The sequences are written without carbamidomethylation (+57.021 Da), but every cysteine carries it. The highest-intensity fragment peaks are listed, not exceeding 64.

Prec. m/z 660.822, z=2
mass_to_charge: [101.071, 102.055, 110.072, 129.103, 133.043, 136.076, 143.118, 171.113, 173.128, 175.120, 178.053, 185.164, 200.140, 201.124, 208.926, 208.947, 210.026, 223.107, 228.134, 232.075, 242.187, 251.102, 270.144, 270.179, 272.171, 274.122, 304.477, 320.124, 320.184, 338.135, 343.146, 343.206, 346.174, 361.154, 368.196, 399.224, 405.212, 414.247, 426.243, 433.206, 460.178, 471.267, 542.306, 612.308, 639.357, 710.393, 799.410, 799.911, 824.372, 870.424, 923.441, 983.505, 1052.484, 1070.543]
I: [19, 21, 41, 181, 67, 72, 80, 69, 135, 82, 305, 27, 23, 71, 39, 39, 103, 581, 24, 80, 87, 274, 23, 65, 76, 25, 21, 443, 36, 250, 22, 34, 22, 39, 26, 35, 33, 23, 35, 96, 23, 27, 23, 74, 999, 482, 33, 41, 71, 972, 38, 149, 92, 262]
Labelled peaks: 175.120: y1; 272.171: y2; 343.206: y3; 414.247: y4; 471.267: y5; 542.306: y6; 639.357: y7; 320.184: y7^2; 710.393: y8; 870.424: y9; 983.505: y10; 1070.543: y11; 251.102: b2; 338.135: b3; 320.124: b3-H2O; 433.206: b4-H2O; 223.107: a2; 173.128: internal-SI-CO; 201.124: internal-SI; 232.075: internal-CA; 274.122: internal-IC; 343.146: internal-SIC-H2O; 361.154: internal-SIC; 368.196: internal-PAGAA; 133.043: C(cam) immonium; 136.076: Y immonium
ID: SYSICAPAGAAPR
Confidence: 99%
Elemental formula: C56H89N17O18S
Intensity explained: 76%
Taxon: Amycolatopsis mediterranei
Observed mass: 1319.629 Da
Order taken from the database: S1-Y2

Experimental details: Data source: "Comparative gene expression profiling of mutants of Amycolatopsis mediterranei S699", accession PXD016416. The sample was obtained from Amycolatopsis mediterranei S699. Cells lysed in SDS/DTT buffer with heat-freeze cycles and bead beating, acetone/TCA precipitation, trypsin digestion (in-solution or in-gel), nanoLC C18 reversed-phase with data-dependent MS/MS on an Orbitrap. Sample details: material: cells. Digestion was done with trypsin. Recorded on Q Exactive.